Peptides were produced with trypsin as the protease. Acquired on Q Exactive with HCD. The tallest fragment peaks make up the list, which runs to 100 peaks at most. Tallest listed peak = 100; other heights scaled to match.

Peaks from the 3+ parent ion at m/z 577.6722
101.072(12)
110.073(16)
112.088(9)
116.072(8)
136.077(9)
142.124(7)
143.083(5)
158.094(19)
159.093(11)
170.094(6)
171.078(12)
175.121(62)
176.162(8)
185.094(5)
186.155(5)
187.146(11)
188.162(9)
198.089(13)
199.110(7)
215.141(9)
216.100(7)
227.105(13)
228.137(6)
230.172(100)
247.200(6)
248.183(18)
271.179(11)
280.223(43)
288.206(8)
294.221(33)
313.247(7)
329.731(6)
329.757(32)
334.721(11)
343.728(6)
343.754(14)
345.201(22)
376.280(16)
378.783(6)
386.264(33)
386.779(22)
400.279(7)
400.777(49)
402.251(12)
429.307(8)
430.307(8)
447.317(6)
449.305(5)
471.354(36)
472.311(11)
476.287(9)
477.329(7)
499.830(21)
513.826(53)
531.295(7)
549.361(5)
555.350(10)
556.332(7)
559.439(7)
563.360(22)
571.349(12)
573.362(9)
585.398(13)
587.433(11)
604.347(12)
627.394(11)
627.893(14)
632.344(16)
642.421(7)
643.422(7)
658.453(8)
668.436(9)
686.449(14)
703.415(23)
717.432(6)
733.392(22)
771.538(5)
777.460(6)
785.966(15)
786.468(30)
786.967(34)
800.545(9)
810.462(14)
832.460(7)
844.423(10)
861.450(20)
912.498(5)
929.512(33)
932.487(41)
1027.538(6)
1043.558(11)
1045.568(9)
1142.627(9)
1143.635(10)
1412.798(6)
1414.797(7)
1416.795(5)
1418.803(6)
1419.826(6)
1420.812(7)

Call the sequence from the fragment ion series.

Precursor m/z 577.6722 at 3+ works out to 1729.995 Da neutral mass.

For the y series, read from the C-terminus and start from water plus a proton (19.018):
y1 175.121: +156.103 = R
y2 288.206: +113.085 = L/I
y3 402.251: +114.045 = N
y4 531.295: +129.044 = E
y5 632.344: +101.049 = T
y6 733.392: +101.048 = T
y7 861.450: +128.058 = Q
y8 932.487: +71.037 = A
y9 1045.568: +113.081 = L/I
Going from the last y ion to the whole peptide (MH+): 685.43 = a gap, left open

Series: b; read from: N-terminus; start: a proton (1.007):
b2 471.354: +470.347 = a gap that fits K(+229.16) + L/I (order open)
b3 585.398: +114.044 = N
b4 686.449: +101.051 = T

Combined: {470.347}NTLAQTTENLR. These steps give only the mass of each gap. Mass does not tell L from I, so L stands for either.

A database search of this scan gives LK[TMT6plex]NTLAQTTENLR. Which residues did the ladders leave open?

Gap 470.347 -> LK[TMT6plex] (470.342)
Whole peptide: calculated 1729.989 Da, measured 1729.995.

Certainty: 90%
Assignments: y1+ = 175.121; y2+ = 288.206; y3+ = 402.251; y4+ = 531.295; y5+ = 632.344; y6+ = 733.392; y7+ = 861.450; y8+ = 932.487; y9+ = 1045.568; b2+ = 471.354; b3+ = 585.398; b4+ = 686.449; b4++ = 343.728; y1-NH3+ = 158.094; y2-NH3+ = 271.179; y7-NH3+ = 844.423; b4-H2O+ = 668.436; b4-H2O++ = 334.721; a4+ = 658.453; int(K[TMT6plex]NT-H2O) = 555.350; int(K[TMT6plex]NT) = 573.362; Imm-Q = 101.072; Imm-R-NH3 = 112.088; intact tag = 230.172